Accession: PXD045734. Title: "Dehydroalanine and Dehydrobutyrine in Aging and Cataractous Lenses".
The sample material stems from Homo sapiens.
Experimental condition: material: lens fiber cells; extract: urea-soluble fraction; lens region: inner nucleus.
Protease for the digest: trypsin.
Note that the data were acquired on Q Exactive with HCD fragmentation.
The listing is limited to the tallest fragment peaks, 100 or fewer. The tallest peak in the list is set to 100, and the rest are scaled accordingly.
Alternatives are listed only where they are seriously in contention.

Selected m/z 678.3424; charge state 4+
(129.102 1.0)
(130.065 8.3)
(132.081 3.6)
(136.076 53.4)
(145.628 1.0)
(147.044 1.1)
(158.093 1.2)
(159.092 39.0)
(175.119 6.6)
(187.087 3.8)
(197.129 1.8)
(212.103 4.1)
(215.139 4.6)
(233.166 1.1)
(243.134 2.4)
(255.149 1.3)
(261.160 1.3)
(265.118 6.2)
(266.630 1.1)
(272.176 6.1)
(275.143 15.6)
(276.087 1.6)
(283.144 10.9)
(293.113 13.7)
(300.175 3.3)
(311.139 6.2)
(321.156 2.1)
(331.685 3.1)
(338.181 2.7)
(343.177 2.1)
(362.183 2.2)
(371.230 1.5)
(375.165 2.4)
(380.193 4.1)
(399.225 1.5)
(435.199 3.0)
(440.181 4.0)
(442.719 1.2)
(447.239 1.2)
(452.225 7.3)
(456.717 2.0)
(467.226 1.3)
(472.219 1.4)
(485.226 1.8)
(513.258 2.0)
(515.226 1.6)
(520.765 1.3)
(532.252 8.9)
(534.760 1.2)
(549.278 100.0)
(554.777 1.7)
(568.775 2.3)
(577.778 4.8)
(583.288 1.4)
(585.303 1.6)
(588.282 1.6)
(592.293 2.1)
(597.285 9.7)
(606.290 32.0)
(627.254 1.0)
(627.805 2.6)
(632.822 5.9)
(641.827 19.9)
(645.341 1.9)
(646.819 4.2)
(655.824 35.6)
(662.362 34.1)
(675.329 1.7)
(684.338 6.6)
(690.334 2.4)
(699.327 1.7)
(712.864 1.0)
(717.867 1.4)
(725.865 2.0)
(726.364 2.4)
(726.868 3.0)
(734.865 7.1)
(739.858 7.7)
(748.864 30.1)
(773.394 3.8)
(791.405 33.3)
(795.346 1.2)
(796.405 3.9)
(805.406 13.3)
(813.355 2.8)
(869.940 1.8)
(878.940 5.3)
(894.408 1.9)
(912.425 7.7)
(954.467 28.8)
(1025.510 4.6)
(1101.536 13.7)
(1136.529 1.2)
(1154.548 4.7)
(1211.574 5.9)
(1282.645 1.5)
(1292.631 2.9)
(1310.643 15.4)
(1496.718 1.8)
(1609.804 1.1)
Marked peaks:
mz,ion
136.076,immonium Y
158.093,y1-NH3
159.092,immonium W
175.119,y1
212.103,int PN
215.139,a2
233.166,int IF-CO
243.134,b2
261.160,int IF
265.118,int YE-CO
266.630,y4-NH3++
275.143,y4++
283.144,int FY-CO
293.113,int YE
311.139,int FY
321.156,y2-NH3
331.685,y5++
338.181,y2
343.177,int GVW
362.183,b3-H2O
375.165,int PNY
380.193,b3
399.225,int VLEG
435.199,y3-NH3
440.181,int FYE
447.239,int WIF
452.225,y3
456.717,b7++
467.226,b4
472.219,int EGVW
513.258,b8++
532.252,y4-NH3
549.278,y4
568.775,b9-H2O++
577.778,b9++
597.285,b10-H2O++
606.290,b10++
627.254,b5
645.341,y5-NH3
646.819,b11-H2O++
655.824,b11++
662.362,y5
739.858,b12-H2O++
748.864,b12++
773.394,y6-H2O
791.405,y6
795.346,b6-H2O
796.405,b13-H2O++
805.406,b13++
813.355,b6
869.940,b14-H2O++
878.940,b14++
894.408,b7-H2O
912.425,b7
954.467,y7
1025.510,b8
1101.536,y8
1154.548,b9
1211.574,b10
1282.645,y20-NH3++
1292.631,b11-H2O
1310.643,b11
1496.718,b12
1609.804,b13
Best match: EIHSC(+57.02)K(+58.01)VLEGVWIFYELPNYR
Probability correct: 75%
Not ruled out: something else (confidence 25%)